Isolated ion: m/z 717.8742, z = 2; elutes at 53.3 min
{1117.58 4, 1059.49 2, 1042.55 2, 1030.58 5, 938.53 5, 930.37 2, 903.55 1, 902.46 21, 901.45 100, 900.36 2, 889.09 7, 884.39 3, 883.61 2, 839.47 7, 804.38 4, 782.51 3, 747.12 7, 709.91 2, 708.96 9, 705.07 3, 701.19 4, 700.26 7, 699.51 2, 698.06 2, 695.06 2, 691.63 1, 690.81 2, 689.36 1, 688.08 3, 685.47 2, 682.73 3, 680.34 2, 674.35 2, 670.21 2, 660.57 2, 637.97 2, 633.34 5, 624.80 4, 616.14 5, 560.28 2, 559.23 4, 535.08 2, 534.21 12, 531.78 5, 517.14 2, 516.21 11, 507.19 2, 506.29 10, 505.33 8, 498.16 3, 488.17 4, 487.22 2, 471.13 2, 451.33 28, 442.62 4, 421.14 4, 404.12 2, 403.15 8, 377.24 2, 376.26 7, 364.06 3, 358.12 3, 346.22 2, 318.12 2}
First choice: FGISEPGNQEK[+229.1629] [confident]
PTMs: a TMT 6/10/11-plex tag on K11; Intensity explained: 68%; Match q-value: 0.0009; Measured neutral mass: 1433.734 Da
Annotation: 318.12 is b(3); 376.26 is y(1); 403.15 is y(5)(2+); 451.33 is y(6)(2+); 488.17 is y(2)-NH3; 505.33 is y(2); 506.29 is a(5); 516.21 is b(5)-H2O; 517.14 is b(5)-H2O+i; 534.21 is b(5); 535.08 is b(5)+i; 559.23 is y(8)(2+); 633.34 is y(3); 670.21 is b(7)-H2O; 708.96 is p-H2O(2+); 804.38 is y(5); 884.39 is y(6)-NH3; 901.45 is y(6); 902.46 is y(6)+i; 930.37 is b(9); 1030.58 is y(7); 1059.49 is b(10); 1117.58 is y(8)

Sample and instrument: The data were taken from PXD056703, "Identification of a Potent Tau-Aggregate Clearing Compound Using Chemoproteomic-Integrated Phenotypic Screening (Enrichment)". The sample was taken from Homo sapiens. Live SH-SY5Y cells treated with probe (5 µM) ± competitor (25 µM) 30 min; lysis, CuAAC click to biotin-azide, MeOH/CHCl3 precipitation, reduction/alkylation, streptavidin enrichment, on-bead trypsin digestion, TMT labelling, fractionation; Orbitrap Fusion Lumos. Recorded for this sample: strain: SH-SY5Y; material: cell lysate; extract: streptavidin enrichment of probe-labelled proteins. Peptides were generated by digestion with trypsin. Instrument: Orbitrap Fusion Lumos, CID. Fragment tolerance: 0.5 m/z.